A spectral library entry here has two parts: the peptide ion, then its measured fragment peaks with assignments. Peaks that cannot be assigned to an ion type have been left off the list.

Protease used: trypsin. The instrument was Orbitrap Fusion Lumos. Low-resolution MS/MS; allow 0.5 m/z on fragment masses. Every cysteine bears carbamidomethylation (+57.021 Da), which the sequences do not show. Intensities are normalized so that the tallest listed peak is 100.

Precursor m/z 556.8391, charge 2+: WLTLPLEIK
129.2	5 y1-H2O
130.1	13 y1-NH3
147.1	11 y1
260.2	19 y2
272.1	84 a2
300.2	22 b2
371.3	11 y3-H2O
383.2	8 b3-H2O
389.2	6 y3
401.2	8 b3
599.3	100 y5
600.3	3 y5 isotope
712.4	27 y6
813.5	84 y7
814.4	3 y7 isotope
926.6	20 y8
Reliability: 0.99

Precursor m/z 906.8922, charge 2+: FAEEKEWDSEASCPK
129.1	70 y1-H2O
147.1	14 y1
159.1	4 immonium W
191.1	40 a2
201.0	14 b2-H2O
219.2	53 b2
226.2	24 y2-H2O
244.2	100 y2
320.2	7 a3
330.1	18 b3-H2O
348.2	37 b3
386.2	5 y3-H2O
387.2	13 y3-NH3
404.2	32 y3
449.2	6 a4
477.1	18 b4
491.2	23 y4
544.2	4 y5-H2O
562.3	28 y5
587.3	7 b5-H2O
605.4	9 b5
668.8	11 y11^2+
691.2	8 y6
716.3	17 b6-H2O
734.3	27 b6
778.3	42 y7
833.4	8 y14^2+
875.3	8 y8-H2O
893.3	33 y8
920.4	6 b7
Reliability: 0.99

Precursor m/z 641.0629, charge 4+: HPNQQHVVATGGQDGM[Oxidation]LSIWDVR
110.0	29 immonium H
159.2	17 immonium W
235.1	14 b2
274.2	70 y2
371.8	30 b6^2+
421.3	32 b7^2+
470.7	33 b8^2+
506.4	14 b9^2+
575.2	31 y4
576.1	15 y4 isotope
613.6	26 b12^2+
688.3	26 y5
755.1	44 b15-H2O^2+
763.8	23 b15^2+ or b21^3+
775.4	52 y6
776.3	100 y14^2+
888.6	26 y7
Reliability: 0.99